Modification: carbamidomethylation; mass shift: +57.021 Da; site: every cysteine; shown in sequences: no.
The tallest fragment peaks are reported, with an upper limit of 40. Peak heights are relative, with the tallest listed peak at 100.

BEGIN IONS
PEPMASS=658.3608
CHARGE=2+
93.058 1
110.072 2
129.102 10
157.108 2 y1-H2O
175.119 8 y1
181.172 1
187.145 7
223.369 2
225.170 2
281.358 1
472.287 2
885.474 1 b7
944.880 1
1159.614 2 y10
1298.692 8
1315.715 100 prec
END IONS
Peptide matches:
  RIIEEIMGQAR | 90%
Formula: C55H98N18O17S
Calculated monoisotopic mass: 1314.7078 Da
Explained intensity: 75%
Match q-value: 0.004
Neutral mass: 1314.707 Da

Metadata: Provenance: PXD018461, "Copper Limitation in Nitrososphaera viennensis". This one is from Nitrososphaera viennensis EN76. Sample conditions: strain: EN76; material: cells; treatment: copper limitation (TETA chelator); time: 13 days; extract: TRIzol protein extract. Protease used: trypsin. Recorded on Q Exactive Plus. The peak lists were processed by MaxQuant, which moves fragments of known charge to their 1+ m/z.